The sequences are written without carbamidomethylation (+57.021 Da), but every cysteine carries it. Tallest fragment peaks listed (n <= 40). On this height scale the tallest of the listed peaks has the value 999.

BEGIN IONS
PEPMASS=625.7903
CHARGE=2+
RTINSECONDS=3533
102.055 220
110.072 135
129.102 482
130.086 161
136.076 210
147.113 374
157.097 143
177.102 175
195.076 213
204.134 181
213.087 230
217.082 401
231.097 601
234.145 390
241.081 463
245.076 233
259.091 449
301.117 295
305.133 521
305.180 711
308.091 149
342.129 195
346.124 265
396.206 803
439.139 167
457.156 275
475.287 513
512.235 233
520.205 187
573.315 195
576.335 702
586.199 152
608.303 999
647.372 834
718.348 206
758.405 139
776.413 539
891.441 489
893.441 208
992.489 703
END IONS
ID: EETDEATGIASK
Confidence: 99%
Modified residues: none | Error: -1.1 ppm | Bonds covered: 9 of 11
Peak annotations:
ion	m/z
y1	147.113
y2	234.145
y3	305.180
y5	475.287
y6	576.335
y7	647.372
y8	776.413
y9	891.441
y10	992.489
b2	259.091
y1-H2O	129.102
y1-NH3	130.086
y8-H2O	758.405
b2-H2O	241.081
b3-H2O	342.129
b4-H2O	457.156
b5-H2O	586.199
a1	102.055
a2	231.097
internal TD	217.082
internal DE	245.076
internal ETD	346.124

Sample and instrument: Protease for the digest: trypsin. Run on Q Exactive, fragmented with HCD.